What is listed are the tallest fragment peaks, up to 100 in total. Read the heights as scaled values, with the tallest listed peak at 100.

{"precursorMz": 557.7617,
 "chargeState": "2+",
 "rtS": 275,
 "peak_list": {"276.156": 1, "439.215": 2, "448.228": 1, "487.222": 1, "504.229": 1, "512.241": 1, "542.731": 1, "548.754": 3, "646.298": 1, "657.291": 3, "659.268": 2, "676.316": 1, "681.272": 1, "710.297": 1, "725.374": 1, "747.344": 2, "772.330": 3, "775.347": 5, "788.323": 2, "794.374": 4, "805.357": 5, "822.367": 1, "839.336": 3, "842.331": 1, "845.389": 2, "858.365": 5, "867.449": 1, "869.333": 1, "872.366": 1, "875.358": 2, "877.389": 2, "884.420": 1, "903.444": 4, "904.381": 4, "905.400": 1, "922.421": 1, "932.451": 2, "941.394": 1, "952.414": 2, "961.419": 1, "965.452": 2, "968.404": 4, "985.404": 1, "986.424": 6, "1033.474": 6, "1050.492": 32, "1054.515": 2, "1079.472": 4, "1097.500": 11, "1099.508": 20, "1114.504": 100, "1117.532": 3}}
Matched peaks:
y3 439.215
b5-NH3 512.241
precursor-H2O++ 548.754
y5 657.291
b6 676.316
b7-NH3 788.323
b7 805.357
y7 858.365
y8-CH4SO 922.421
b8 968.404
y8 986.424
Top candidate: KQSNAM(+15.99)EYK
Conf.: 90%
Could also be: none
Chemical formula: C46H75N13O17S; Calculated mass: 1113.5125 Da; Precursor error: -3.2 ppm; Bond coverage: 6 of 8; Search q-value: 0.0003; Observed mass: 1113.509 Da; Order taken from the database: S3-N4, A5-M6

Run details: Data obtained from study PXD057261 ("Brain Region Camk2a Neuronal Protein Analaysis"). Organism(s): Mus musculus. Sample conditions: extract: BONCAT-labelled protein enrichment (DBCO beads). Proteolytic enzyme: trypsin. The spectra were recorded on timsTOF Pro.